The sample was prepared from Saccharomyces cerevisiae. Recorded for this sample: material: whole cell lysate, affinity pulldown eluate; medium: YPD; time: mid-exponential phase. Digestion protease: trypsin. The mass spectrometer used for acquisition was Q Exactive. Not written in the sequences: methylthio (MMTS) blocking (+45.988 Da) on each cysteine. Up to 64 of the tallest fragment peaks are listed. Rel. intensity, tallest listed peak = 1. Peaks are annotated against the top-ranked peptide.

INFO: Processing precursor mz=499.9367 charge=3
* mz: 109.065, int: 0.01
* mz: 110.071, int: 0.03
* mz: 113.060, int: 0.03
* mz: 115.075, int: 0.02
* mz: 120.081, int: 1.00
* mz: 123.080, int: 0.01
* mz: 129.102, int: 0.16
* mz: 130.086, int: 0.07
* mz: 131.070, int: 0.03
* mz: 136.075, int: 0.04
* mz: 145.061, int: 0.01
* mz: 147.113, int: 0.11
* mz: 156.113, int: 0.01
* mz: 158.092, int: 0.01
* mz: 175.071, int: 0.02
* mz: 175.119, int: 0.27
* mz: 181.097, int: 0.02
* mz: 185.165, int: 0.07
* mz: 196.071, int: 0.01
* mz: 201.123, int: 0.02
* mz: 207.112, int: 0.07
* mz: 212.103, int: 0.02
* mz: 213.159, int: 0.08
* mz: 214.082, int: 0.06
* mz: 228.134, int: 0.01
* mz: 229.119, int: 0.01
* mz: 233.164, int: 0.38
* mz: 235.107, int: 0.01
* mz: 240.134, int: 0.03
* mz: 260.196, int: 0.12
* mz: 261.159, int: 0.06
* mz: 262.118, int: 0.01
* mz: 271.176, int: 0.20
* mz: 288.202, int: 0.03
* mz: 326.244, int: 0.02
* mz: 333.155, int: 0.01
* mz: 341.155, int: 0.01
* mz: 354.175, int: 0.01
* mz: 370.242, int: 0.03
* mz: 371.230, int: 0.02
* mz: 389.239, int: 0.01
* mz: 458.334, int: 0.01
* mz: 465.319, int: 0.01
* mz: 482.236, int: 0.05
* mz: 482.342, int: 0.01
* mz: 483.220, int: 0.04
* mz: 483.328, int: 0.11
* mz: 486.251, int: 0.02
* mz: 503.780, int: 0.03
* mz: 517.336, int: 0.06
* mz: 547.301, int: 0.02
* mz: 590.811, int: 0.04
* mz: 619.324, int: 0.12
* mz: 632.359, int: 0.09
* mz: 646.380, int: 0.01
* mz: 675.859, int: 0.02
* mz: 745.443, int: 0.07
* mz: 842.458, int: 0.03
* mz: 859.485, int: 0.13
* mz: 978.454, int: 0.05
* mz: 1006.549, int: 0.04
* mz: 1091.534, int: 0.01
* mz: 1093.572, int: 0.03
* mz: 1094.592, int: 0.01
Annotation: 147.113 -> y1; 260.196 -> y2; 389.239 -> y3; 517.336 -> y4; 632.359 -> y5; 745.443 -> y6; 859.485 -> y7; 1006.549 -> y8; 503.780 -> y8^2; 1093.572 -> y9; 547.301 -> y9^2; 590.811 -> y10^2; 619.324 -> y11^2; 675.859 -> y12^2; 261.159 -> b2; 129.102 -> y1-H2O; 130.086 -> y1-NH3; 371.230 -> y3-H2O; 842.458 -> y7-NH3; 1091.534 -> b10-H2O; 233.164 -> a2; 145.061 -> int(GS); 175.071 -> int(SS); 201.123 -> int(ID-CO); 207.112 -> int(SF-CO); 228.134 -> int(NI); 229.119 -> int(ID); 235.107 -> int(SF); 262.118 -> int(FN); 486.251 -> int(IDKE); 120.081 -> immonium F
Candidates: {"FLGSSFNIDKELK": "99%"}
Modifications: none; Calculated mass: 1496.7875 Da; Mass error: +0.5 ppm; Explained intensity: 67%; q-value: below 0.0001; Protein's organism: Saccharomyces cerevisiae; Residues the ladder does not order: none